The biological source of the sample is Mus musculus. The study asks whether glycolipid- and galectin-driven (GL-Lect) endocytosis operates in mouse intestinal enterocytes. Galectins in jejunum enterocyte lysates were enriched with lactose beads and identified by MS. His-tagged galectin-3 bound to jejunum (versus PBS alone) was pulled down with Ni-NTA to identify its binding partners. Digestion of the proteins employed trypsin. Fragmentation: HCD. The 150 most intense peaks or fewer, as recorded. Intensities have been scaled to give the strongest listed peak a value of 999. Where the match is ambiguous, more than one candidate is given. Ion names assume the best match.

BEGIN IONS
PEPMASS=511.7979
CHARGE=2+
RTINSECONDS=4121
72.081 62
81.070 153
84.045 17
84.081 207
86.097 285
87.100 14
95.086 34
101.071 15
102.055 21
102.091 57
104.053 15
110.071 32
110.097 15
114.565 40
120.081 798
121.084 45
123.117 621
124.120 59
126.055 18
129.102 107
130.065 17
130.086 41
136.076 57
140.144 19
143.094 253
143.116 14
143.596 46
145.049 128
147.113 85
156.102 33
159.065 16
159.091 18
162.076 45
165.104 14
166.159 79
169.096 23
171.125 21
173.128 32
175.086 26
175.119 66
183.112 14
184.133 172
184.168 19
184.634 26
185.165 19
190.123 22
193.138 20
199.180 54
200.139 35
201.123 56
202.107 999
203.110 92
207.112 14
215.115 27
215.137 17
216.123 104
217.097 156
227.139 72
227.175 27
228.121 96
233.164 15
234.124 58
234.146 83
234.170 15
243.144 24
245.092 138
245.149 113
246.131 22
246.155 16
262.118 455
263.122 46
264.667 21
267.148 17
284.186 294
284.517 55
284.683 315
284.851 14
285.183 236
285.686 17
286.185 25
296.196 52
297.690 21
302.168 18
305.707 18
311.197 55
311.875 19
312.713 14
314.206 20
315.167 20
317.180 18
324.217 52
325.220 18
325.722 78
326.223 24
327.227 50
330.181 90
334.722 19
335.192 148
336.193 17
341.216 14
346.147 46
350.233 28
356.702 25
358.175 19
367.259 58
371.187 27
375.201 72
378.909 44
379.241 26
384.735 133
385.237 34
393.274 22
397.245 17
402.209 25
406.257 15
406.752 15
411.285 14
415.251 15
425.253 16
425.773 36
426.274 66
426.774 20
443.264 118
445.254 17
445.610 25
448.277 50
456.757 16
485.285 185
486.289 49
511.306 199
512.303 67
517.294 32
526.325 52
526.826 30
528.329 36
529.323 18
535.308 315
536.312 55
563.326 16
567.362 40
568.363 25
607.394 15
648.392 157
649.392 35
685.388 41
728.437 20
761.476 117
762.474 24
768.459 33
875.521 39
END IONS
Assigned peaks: 147.113 -> y1 +K; 234.146 -> y2 +S; 335.192 -> y3 +T; 448.277 -> y4 +L; 535.308 -> y5 +S; 648.392 -> y6 +I; 761.476 -> y7 +L; 875.521 -> y8 +N; 262.118 -> b2 +FN; 375.201 -> b3 +L; 129.102 -> y1-H2O; 130.086 -> y1-NH3; 317.180 -> y3-H2O; 517.294 -> y5-H2O; 245.092 -> b2-NH3; 358.175 -> b3-NH3; 234.124 -> a2; 296.196 -> internal-LIS-H2O; 314.206 -> internal-LIS; 341.216 -> internal-NLI; 84.081 -> immonium K-NH3; 86.097 -> immonium L/I; 120.081 -> immonium F; 87.100 -> immonium L/I M+1; 121.084 -> immonium F M+1; 263.122 -> b2 M+1; 336.193 -> y3 M+1; 536.312 -> y5 M+1; 649.392 -> y6 M+1; 762.474 -> y7 M+1
Assignment: FNLISLTSK
Confidence: 99%
Competing matches: none in contention
Mods: none
Elemental formula: C47H79N11O14
Mass error: +0.4 ppm
Explained intensity: 32%
Protein match: Signal-induced proliferation-associated 1-like protein 3 (Sipa1l3, G3X9J0)
Protein positions: 838-846
Taxon: Mus musculus
Neutral mass: 1021.581 Da